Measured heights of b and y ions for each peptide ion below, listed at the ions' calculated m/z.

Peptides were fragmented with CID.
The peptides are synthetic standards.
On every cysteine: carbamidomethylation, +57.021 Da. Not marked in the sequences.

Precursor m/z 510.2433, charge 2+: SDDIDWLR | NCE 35
175.119 12 y1
203.066 19 b2
288.203 15 y2
318.093 36 b3
409.214 2 y6++
431.177 27 b4
466.727 1 y7++
474.282 25 y3
546.204 13 b5
589.309 100 y4
702.393 24 y5
732.284 8 b6
817.420 57 y6
845.368 10 b7
932.447 1 y7

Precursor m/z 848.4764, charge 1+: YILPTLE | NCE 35
261.145 3 y2
277.155 1 b2
362.192 2 y3
390.239 2 b3
459.245 100 y4
572.329 14 y5
588.339 8 b5
701.423 42 b6

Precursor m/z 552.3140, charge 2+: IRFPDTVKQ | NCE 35
257.660 3 b4++
270.192 4 b2
275.171 18 y2
365.698 1 b6++
374.240 2 y3
415.232 3 b7++
417.261 3 b3
475.287 18 y4
479.279 8 b8++
495.772 2 y8++
514.314 3 b4
590.314 1 y5
629.341 32 b5
687.367 5 y6
730.388 10 b6
829.457 100 b7
834.436 5 y7
957.552 51 b8

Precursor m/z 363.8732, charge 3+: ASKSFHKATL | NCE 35
132.102 11 y1
159.076 8 b2
233.150 4 y2
285.174 17 y5++
287.171 2 b3
304.187 2 y3
329.669 19 b6++
374.203 1 b4
393.716 11 b7++
402.224 17 y7++
429.235 19 b8++
432.282 25 y4
466.272 100 y8++
479.759 78 b9++
509.788 96 y9++
521.272 3 b5
569.341 7 y5
658.331 3 b6
716.409 2 y6
786.426 2 b7
803.441 7 y7

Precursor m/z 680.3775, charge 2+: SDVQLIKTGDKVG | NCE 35
302.135 11 b3
303.203 8 y3
392.732 1 b7++
409.243 3 y8++
418.230 2 y4
430.193 15 b4
443.256 1 b8++
465.785 4 y9++
471.766 4 b9++
475.251 9 y5
529.280 9 b10++
529.814 24 y10++
543.277 48 b5
576.299 27 y6
579.348 100 y11++
593.327 9 b11++
636.862 35 y12++
642.862 81 b12++
656.361 34 b6
704.394 52 y7
784.456 7 b7
817.478 48 y8
885.504 14 b8
930.562 32 y9
942.525 8 b9
1057.552 25 b10
1058.620 19 y10
1157.689 2 y11
1185.647 12 b11